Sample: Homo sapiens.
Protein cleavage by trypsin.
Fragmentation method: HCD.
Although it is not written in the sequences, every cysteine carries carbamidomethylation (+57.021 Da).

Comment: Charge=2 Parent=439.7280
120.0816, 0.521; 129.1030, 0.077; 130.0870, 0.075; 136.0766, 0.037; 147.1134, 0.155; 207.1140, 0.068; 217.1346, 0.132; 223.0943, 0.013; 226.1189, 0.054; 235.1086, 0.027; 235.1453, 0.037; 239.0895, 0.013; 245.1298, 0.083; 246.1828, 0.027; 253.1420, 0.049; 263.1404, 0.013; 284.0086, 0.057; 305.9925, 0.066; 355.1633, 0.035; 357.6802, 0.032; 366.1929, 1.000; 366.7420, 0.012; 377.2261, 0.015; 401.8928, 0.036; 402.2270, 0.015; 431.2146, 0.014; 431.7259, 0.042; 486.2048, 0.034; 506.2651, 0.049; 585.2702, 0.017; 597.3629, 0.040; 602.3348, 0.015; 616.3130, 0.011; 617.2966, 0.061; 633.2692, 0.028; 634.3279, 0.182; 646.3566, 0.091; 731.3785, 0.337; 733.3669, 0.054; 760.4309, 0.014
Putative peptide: FPQEMVK (confident, 99%)
Monoisotopic mass: 877.4368 Da
Mass error: +5.3 ppm
Intensity explained: 81%
From protein: Interferon omega-1 (IFNW1, P05000)
Residues: 61-67
Precursor neutral mass: 877.441 Da
What each peak is:
m/z 120.08: immonium F
m/z 129.10: y1-H2O
m/z 130.09: y1-NH3
m/z 147.11: y1
m/z 217.13: a2
m/z 226.12: int. PQ
m/z 245.13: b2
m/z 246.18: y2
m/z 355.16: int. PQE
m/z 357.68: y6-NH3++
m/z 366.19: y6++
m/z 377.23: y3
m/z 431.21: parent-NH3++
m/z 486.20: int. PQEM
m/z 506.27: y4
m/z 585.27: int. PQEMV
m/z 616.31: y5-H2O
m/z 617.30: y5-NH3
m/z 633.27: b5
m/z 634.33: y5
m/z 731.38: y6